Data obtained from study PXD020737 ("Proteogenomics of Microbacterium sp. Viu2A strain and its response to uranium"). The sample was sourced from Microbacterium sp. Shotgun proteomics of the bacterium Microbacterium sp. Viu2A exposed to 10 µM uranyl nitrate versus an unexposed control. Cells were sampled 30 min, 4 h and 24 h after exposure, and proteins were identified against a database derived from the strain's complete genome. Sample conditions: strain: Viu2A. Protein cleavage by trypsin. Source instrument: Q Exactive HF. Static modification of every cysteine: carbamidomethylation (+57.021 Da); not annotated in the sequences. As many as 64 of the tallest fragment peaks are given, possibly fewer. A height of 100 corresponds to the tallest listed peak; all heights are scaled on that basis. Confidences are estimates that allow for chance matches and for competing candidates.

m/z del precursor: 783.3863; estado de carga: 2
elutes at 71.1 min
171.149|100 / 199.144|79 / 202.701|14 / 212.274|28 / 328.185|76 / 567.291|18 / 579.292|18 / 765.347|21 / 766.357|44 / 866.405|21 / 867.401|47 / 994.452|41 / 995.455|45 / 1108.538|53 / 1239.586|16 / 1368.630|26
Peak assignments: y_4 579.292, y_6 +GE 765.347, y_7 +T 866.405, y_8 +Q 994.452, b_2 +VV 199.144, b_3 +E 328.185, a_2 171.149, y_8 M+1 995.455
Ranked matches:
- VVEMLQTGEFQER: 0.99
Calculated monoisotopic mass: 1564.7555 Da
Share of listed intensity explained: 62%
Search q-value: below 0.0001
Observed mass: 1564.758 Da